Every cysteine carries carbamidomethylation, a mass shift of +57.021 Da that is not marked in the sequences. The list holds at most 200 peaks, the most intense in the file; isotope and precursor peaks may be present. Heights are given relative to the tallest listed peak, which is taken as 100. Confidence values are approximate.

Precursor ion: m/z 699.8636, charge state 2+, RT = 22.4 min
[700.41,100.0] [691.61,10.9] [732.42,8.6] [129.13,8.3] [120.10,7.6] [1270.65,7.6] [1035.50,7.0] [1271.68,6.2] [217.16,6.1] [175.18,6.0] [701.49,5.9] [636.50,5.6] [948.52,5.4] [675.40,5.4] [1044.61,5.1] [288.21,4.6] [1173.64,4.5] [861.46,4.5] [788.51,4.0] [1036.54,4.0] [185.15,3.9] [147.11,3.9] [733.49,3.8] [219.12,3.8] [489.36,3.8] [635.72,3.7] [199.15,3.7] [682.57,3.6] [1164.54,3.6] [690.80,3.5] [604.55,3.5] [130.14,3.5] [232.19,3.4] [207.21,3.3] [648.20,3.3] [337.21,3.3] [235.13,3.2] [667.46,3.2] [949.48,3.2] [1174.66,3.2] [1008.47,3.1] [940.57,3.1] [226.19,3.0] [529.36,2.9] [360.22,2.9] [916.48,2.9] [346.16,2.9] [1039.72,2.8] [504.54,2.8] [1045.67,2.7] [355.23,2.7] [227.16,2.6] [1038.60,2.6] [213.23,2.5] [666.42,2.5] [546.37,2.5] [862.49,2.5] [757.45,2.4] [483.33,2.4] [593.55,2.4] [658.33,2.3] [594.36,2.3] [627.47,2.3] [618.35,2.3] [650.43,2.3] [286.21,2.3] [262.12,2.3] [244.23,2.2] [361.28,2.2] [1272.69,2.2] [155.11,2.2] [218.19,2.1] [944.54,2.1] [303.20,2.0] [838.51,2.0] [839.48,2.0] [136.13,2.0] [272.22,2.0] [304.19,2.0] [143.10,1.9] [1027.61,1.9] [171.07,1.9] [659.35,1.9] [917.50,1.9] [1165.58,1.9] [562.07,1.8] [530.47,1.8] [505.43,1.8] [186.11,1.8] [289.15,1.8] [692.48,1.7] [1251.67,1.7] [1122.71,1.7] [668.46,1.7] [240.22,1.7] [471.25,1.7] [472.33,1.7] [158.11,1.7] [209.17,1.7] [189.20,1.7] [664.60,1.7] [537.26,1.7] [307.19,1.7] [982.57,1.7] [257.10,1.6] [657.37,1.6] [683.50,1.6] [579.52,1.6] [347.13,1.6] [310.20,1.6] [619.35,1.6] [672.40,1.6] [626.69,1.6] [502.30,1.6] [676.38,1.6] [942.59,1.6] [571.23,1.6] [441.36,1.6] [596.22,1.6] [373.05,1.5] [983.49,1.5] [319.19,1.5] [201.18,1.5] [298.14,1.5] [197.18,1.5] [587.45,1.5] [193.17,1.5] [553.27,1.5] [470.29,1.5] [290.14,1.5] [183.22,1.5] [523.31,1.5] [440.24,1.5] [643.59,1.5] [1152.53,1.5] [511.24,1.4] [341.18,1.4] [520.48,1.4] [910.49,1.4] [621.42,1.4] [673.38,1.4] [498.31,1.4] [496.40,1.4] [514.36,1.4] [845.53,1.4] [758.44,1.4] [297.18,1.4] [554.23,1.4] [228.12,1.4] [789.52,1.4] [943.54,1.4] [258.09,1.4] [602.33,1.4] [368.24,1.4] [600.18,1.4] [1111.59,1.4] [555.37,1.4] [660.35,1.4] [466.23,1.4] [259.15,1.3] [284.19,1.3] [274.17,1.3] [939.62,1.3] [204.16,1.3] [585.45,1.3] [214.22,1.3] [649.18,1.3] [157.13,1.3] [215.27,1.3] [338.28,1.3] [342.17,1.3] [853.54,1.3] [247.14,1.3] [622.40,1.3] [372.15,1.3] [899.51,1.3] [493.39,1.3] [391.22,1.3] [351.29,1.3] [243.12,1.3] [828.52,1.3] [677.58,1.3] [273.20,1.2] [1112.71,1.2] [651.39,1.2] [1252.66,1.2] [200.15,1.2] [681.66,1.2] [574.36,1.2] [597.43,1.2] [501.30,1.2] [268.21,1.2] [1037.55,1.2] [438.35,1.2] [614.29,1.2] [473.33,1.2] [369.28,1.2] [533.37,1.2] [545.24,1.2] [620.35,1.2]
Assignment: KPEQQLEEEIR
P(correct): 99%
Other contenders: -
Modifications: none; Elemental formula: C59H99N17O22; Error: -1.7 ppm; Backbone bonds with an ion: 10 of 10; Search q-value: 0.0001; Source protein: Tripeptidyl-peptidase II (A0A913YR03); Location: 679-689; Organism: Exaiptasia diaphana; Measured neutral mass: 1397.713 Da; Order taken from the database: none
Assigned peaks: {"157.13": "y1-H2O+", "175.18": "y1+", "209.17": "b2-NH3+", "226.19": "b2+", "288.21": "y2+", "337.21": "b3-H2O+", "355.23": "b3+", "483.33": "b4+", "529.36": "y4-NH3+", "546.37": "y4+", "675.40": "y5+", "676.38": "y5+ iso1", "690.80": "prec-H2O++", "788.51": "y6+", "789.52": "y6+ iso1", "853.54": "b7+", "916.48": "y7+", "917.50": "y7+ iso1", "982.57": "b8+", "1044.61": "y8+", "1045.67": "y8+ iso1", "1111.59": "b9+", "1173.64": "y9+", "1174.66": "y9+ iso1", "1270.65": "y10+", "1271.68": "y10+ iso1"}

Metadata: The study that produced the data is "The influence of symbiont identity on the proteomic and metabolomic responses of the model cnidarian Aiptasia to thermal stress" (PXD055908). The sample is from Exaiptasia diaphana. Conditions of this sample: material: host tissue fraction (symbionts removed). The digesting enzyme was trypsin. Instrument = Orbitrap Fusion Lumos; fragmentation = HCD. Fragment tolerance: 0.5 m/z.